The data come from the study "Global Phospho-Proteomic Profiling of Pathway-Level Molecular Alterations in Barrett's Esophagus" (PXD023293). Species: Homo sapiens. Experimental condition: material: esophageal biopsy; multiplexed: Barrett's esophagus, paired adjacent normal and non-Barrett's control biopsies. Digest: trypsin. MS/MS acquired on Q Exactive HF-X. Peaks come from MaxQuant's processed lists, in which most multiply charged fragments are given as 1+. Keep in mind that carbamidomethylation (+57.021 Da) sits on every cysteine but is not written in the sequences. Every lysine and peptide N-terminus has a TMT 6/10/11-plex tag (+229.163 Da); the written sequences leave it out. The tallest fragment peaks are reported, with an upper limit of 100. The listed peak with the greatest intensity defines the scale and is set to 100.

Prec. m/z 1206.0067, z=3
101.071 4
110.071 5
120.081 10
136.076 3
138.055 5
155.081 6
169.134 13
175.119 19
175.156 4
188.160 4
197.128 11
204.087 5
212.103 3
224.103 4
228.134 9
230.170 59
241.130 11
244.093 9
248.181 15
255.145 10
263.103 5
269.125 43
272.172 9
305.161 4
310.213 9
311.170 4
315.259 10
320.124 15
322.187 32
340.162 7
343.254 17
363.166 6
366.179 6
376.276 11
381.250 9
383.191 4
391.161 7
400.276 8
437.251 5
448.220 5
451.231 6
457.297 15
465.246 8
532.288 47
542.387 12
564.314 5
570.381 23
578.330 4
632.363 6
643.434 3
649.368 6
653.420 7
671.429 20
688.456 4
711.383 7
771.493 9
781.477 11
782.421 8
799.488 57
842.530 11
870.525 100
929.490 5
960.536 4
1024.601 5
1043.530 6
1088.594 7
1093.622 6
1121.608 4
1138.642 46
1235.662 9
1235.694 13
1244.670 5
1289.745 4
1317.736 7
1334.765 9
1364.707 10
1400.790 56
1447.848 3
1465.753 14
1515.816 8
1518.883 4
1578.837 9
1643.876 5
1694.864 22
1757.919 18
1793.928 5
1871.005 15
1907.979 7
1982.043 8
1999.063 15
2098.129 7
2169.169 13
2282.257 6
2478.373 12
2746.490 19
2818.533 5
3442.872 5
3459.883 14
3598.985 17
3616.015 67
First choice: LGGLTQAPGNPVLAVQINQDKNFAFLEFR
Reliability: 0.99
Other contenders: n/a
Chemical formula: C160[13C]8H265N41[15N]2O45
Calculated mass: 3614.9979 Da
Precursor error: +0.1 ppm
Share of listed intensity explained: 74%
Backbone bonds with an ion: 27 of 28
From protein: Splicing factor U2AF 65 kDa subunit (U2AF2, P26368)
Residues: 175-203
Neutral mass: 3614.998 Da
Fragment assignments: 175.12 -> y1+, 322.19 -> y2+, 451.23 -> y3+, 564.31 -> y4+, 711.38 -> y5+, 782.42 -> y6+, 929.49 -> y7+, 465.25 -> y7++, 1043.53 -> y8+, 1400.79 -> y9+, 1515.82 -> y10+, 1643.88 -> y11+, 1757.92 -> y12+, 1871.01 -> y13+, 1999.06 -> y14+, 2098.13 -> y15+, 2169.17 -> y16+, 2282.26 -> y17+, 2478.37 -> y19+, 2746.49 -> y22+, 343.25 -> b1+, 400.28 -> b2+, 457.30 -> b3+, 570.38 -> b4+, 671.43 -> b5+, 799.49 -> b6+, 870.53 -> b7+, 1024.60 -> b9+, 1138.64 -> b10+, 1235.69 -> b11+, 1334.77 -> b12+, 1447.85 -> b13+, 1518.88 -> b14+, 305.16 -> y2-NH3+, 1982.04 -> y14-NH3+, 653.42 -> b5-H2O+, 781.48 -> b6-H2O+, 1121.61 -> b10-NH3+, 1317.74 -> b12-NH3+, 315.26 -> a1+, 542.39 -> a4+, 643.43 -> a5+, 771.49 -> a6+, 842.53 -> a7+, 3616.02 -> prec+, 155.08 -> int(PG), 169.13 -> int(PV-CO), 197.13 -> int(PV), 212.10 -> int(NP), 228.13 -> int(VQ), 244.09 -> int(QD), 269.13 -> int(PGN), 310.21 -> int(PVL), 311.17 -> int(NPV), 340.16 -> int(APGN), 366.18 -> int(FAF), 381.25 -> int(PVLA), 578.33 -> int(PGNPVL), 101.07 -> imm(Q), 120.08 -> imm(F), 230.17 -> intact tag